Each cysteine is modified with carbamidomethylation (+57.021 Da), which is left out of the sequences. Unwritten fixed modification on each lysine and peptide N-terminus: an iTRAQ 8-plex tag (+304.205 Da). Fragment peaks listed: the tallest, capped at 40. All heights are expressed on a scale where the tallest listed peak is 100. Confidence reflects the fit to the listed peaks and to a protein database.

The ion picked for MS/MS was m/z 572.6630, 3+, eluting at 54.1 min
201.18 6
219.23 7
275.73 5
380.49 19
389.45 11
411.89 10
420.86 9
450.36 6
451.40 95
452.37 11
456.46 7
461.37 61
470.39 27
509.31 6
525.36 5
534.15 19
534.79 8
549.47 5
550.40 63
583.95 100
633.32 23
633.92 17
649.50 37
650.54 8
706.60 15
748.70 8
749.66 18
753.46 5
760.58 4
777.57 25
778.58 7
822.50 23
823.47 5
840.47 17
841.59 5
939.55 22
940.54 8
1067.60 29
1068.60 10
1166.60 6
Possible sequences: {"GFEDSVQVVK": "99%"}
Modifications: only the fixed ones; Intensity explained: 85%; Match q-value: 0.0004; Stretches of unproven order: G1-F2, E3-D4
Ions assigned: 275.73 -> y2^2, 389.45 -> y4^2, 411.89 -> b5-H2O^2, 420.86 -> b5^2, 451.40 -> y1, 452.37 -> y1 isotope, 461.37 -> b6-H2O^2, 470.39 -> b6^2, 509.31 -> b2, 525.36 -> b7-H2O^2, 534.15 -> b7^2, 550.40 -> y2, 583.95 -> b8^2, 633.32 -> b9^2, 649.50 -> y3, 650.54 -> y3 isotope, 753.46 -> b4, 760.58 -> y4-NH3, 777.57 -> y4, 778.58 -> y4 isotope, 822.50 -> b5-H2O, 823.47 -> b5-H2O isotope, 840.47 -> b5, 841.59 -> b5 isotope, 939.55 -> b6, 940.54 -> b6 isotope, 1067.60 -> b7, 1068.60 -> b7 isotope, 1166.60 -> b8

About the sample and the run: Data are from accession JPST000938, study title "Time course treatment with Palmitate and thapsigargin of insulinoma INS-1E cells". The sample was taken from Rattus rattus. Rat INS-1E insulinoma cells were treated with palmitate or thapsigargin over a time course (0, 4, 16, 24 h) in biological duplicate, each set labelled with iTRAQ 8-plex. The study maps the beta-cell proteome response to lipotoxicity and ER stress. Conditions of this sample: material: INS-1E insulinoma cells; strain: INS-1E. Enzyme: trypsin. Tandem mass spectra were obtained on LTQ Orbitrap Velos by means of CID fragmentation. Fragment masses are of low resolution, good to about 0.5 m/z.